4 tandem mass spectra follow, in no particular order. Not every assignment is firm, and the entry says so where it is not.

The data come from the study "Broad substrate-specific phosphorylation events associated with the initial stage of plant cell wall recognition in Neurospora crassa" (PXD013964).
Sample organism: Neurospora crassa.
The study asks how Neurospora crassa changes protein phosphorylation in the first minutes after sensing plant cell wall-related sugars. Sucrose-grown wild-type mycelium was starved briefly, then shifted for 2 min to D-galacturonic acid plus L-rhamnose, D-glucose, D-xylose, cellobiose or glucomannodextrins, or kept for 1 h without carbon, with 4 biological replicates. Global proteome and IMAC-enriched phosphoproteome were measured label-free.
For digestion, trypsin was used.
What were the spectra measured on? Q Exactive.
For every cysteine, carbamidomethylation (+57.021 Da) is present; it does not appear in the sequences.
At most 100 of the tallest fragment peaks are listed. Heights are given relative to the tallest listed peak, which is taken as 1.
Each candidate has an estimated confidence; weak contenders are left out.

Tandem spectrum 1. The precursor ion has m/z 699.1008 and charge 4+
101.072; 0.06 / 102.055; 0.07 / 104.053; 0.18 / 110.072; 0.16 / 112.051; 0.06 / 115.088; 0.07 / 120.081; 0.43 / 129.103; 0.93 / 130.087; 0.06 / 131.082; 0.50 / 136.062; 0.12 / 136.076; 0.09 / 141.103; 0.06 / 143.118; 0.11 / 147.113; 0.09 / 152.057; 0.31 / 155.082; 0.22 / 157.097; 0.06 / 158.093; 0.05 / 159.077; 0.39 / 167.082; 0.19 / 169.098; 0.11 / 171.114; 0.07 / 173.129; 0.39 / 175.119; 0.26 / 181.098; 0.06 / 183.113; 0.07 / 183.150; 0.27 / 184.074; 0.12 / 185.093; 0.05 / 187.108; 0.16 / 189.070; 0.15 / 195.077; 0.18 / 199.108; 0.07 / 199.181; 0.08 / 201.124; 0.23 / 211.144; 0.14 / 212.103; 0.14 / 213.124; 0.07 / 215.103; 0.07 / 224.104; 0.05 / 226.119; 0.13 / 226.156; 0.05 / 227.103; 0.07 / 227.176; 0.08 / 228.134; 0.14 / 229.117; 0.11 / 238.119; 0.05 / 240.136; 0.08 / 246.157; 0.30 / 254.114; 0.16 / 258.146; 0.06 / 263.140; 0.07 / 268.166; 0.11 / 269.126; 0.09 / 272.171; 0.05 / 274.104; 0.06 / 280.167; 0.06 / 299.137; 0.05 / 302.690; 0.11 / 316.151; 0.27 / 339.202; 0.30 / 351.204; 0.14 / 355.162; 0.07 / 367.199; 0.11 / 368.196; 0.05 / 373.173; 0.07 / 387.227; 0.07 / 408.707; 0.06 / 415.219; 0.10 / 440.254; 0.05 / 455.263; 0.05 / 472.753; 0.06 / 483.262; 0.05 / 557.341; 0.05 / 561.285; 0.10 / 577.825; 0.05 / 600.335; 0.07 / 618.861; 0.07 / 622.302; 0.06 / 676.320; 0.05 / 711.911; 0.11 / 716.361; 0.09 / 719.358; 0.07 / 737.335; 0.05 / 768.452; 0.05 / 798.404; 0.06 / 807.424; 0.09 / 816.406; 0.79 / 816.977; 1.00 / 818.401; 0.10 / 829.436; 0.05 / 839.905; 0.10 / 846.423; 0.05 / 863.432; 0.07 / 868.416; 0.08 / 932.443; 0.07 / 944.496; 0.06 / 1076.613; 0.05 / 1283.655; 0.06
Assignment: SAVGDTVIARPTGMTT[Phospho]PLKPSAPAMSR picked at isotope +1
Confidence in the match: 40%
Not ruled out: SAVGDT[Phospho]VIARPTGMTTPLKPSAPAMSR picked at isotope +1 (30%); SAVGDTVIARPTGMT[Phospho]TPLKPSAPAMSR picked at isotope +1 (15%); SAVGDTVIARPT[Phospho]GMTTPLKPSAPAMSR picked at isotope +1 (5%)
The peaks do not settle the modification site.
Species: Neurospora crassa
Peak identities for the leading candidate:
imm M 104.053
a2 131.082
y1-NH3 158.093
b2 159.077
y1 175.119
y4-NH3 2+ 224.104
internal AVG 228.134
b3-H2O 240.136
b3 258.146
internal GDT 274.104
internal DTV 316.151
internal VGDT 373.173
y8 2+ 408.707
y9 2+ 472.753
y5 561.285
y11 2+ 577.825
y7 719.358
y8-H2O 798.404
y8 816.406
b17 2+ 868.416
y9 944.496

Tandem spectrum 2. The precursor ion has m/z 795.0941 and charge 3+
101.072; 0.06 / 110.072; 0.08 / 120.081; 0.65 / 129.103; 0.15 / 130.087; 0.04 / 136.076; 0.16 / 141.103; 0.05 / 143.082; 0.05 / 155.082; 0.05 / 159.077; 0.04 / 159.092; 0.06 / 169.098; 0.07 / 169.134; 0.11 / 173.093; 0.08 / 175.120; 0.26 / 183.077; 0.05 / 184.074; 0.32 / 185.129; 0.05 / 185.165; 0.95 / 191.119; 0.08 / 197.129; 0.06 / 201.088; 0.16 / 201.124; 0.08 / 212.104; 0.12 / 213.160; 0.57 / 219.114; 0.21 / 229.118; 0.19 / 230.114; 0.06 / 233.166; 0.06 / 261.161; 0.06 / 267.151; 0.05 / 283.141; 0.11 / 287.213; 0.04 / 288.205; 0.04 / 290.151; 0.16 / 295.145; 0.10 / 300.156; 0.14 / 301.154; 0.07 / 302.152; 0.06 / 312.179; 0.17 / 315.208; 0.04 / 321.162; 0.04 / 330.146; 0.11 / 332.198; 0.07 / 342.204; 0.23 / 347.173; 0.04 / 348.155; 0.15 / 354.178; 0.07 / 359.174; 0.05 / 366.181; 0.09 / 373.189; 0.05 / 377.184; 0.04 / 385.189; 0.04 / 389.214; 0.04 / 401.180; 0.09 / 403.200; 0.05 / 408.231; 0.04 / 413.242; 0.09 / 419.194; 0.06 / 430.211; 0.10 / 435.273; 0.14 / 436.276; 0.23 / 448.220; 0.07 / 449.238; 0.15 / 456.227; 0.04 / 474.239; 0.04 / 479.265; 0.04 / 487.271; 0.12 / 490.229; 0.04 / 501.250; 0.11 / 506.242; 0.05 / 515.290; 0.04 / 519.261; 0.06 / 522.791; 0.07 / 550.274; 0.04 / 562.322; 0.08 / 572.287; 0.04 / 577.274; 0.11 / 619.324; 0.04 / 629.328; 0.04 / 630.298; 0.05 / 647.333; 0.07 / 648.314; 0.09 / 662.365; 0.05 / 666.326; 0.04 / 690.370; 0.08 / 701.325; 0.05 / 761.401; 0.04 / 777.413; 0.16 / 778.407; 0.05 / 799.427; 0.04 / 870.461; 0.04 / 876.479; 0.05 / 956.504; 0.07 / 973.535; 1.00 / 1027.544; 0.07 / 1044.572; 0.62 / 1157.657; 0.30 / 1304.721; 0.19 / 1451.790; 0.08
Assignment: IVEAFAAGTAFFIAPVSQIHHR picked at isotope +1
Confidence in the match: 99%
Molecular formula: C112H168N30O28; Monoisotopic mass: 2381.2644 Da; Share of listed intensity explained: 74%; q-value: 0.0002; Species: Neurospora crassa
Peak identities:
imm Q 101.072
imm H 110.072
imm F 120.081
internal AP-CO 141.103
internal AA 143.082
internal TA-H2O 155.082
internal GT 159.077
internal AP 169.098
internal PV-CO 169.134
internal TA 173.093
y1 175.120
internal EA-H2O 183.077
internal IA 185.129
a2 185.165
internal AF-CO 191.119
internal PV 197.129
internal EA 201.088
internal VE-CO 201.124
internal AGT-H2O 212.104
b2 213.160
internal AF 219.114
internal VE 229.118
internal AGT 230.114
internal FI-CO 233.166
internal FI 261.161
internal FF-CO 267.151
internal AFA 290.151
internal FF 295.145
internal VEA 300.156
internal AAGT 301.154
y2 312.179
internal EAF-H2O 330.146
internal FIA 332.198
b3 342.204
internal FAAG 347.173
internal EAF 348.155
internal AFF 366.181
internal GTAF 377.184
y6 2+ 389.214
internal FFI 408.231
b4 413.242
internal EAFA 419.194
y3 449.238
internal AFFI 479.265
y8 2+ 487.271
y9 2+ 522.791
y4 562.322
internal PVSQIH 662.365
y6 777.413
y7 876.479
y8-NH3 956.504
y8 973.535
y9-NH3 1027.544
y9 1044.572
y10 1157.657
y11 1304.721
y12 1451.790

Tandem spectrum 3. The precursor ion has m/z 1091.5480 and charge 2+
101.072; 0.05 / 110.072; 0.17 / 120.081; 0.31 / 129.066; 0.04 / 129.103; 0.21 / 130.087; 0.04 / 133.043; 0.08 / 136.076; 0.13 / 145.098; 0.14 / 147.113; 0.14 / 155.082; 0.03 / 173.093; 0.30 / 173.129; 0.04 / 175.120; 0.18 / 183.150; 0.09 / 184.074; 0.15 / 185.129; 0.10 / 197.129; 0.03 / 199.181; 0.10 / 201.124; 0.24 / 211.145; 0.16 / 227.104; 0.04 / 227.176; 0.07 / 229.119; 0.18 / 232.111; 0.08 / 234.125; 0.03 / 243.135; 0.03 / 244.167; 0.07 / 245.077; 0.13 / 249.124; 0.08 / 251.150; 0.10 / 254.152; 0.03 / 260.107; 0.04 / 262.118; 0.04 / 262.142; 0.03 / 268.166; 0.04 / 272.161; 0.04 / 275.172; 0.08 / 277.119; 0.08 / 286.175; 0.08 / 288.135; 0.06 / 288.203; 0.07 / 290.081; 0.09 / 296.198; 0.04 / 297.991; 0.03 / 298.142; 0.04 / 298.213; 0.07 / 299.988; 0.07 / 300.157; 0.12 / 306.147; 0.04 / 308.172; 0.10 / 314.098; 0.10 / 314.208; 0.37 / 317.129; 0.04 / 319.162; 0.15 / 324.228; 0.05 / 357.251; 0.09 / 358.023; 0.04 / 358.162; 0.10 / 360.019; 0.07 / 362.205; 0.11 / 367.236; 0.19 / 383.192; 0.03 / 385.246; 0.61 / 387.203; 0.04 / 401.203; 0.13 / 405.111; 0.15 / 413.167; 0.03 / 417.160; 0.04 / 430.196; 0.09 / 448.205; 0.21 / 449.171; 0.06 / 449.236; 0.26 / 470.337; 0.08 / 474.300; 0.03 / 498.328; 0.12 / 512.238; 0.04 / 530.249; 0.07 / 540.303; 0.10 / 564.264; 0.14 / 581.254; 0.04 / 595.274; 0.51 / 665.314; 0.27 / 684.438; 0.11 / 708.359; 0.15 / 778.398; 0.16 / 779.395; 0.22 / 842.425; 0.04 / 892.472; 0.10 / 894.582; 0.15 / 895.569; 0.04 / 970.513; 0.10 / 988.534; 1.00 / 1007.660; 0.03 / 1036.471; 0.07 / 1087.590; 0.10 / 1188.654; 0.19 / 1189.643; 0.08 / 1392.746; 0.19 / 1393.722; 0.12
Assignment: TALDECVGFTVPLLTDSSGAK picked at isotope +1
Confidence in the match: 99%
Molecular formula: C94H153N23O34S; Monoisotopic mass: 2180.0671 Da; Share of listed intensity explained: 45%; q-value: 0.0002; Species: Neurospora crassa
Peak identities:
imm F 120.081
y1-H2O 129.103
y1-NH3 130.087
imm C(cam) 133.043
a2 145.098
y1 147.113
b2-H2O 155.082
b2 173.093
y2-NH3 201.124
b3-H2O 268.166
y3 275.172
b3 286.175
internal GFT-H2O 288.135
internal ALD 300.157
internal GFT 306.147
internal CVG 317.129
internal PLL 324.228
internal LDE 358.162
y4 362.205
b4-H2O 383.192
b4 401.203
internal DEC 405.111
y5 449.236
b5-H2O 512.238
b5 530.249
internal PLLTD 540.303
y6 564.264
y7 665.314
y8 778.398
y8 iso1 779.395
y10-H2O 970.513
y10 988.534
y11 1087.590
y12 1188.654
y14 1392.746

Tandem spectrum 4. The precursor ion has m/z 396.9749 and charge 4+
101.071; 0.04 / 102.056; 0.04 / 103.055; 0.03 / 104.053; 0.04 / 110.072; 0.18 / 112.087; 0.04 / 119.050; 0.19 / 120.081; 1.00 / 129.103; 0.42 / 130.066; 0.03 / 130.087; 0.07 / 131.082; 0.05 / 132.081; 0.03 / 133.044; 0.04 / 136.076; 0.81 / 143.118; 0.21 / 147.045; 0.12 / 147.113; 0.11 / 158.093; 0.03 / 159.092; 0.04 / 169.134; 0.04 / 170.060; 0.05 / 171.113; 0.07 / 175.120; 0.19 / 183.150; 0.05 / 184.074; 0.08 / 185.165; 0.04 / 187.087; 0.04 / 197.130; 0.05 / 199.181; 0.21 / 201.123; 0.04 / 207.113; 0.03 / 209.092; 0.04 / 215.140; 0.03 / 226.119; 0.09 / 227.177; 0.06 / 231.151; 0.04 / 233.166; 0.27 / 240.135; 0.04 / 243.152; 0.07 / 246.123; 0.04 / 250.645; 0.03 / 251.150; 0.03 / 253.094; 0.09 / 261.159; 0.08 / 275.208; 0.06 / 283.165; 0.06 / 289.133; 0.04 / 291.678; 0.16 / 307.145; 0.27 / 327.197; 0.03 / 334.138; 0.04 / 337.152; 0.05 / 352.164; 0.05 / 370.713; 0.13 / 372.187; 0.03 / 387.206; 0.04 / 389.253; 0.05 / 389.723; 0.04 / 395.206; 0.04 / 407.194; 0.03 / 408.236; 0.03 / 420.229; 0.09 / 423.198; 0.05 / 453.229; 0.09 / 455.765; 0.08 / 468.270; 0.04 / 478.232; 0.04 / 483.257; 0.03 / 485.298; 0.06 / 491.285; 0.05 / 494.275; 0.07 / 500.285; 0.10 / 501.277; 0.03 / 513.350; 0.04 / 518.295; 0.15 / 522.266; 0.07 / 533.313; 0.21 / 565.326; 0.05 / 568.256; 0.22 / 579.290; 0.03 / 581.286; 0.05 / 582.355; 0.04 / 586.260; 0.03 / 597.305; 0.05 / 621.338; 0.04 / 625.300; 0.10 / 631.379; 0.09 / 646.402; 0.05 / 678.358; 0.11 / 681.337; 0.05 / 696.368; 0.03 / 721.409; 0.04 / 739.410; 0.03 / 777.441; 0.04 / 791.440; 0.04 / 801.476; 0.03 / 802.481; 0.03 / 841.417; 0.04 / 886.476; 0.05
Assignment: YGLN[Deamidated]HVVGLIENKK
Confidence in the match: 85%
Molecular formula: C72H117N19O21; Monoisotopic mass: 1583.8671 Da; Precursor error: +2.1 ppm; Share of listed intensity explained: 29%; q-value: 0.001; Species: Neurospora crassa
Peak identities:
imm E 102.056
imm H 110.072
y1-H2O 129.103
y1-NH3 130.087
imm Y 136.076
y1 147.113
y4-H2O 2+ 250.645
y2 275.208
internal N[Deamidated]HV 352.164
internal ENK 372.187
y3 389.253
internal GLN[Deamidated]H 423.198
y4-H2O 500.285
y4 518.295
b5-H2O 568.256
b5 586.260
y5 631.379
y7 801.476
y7 iso1 802.481
b8 841.417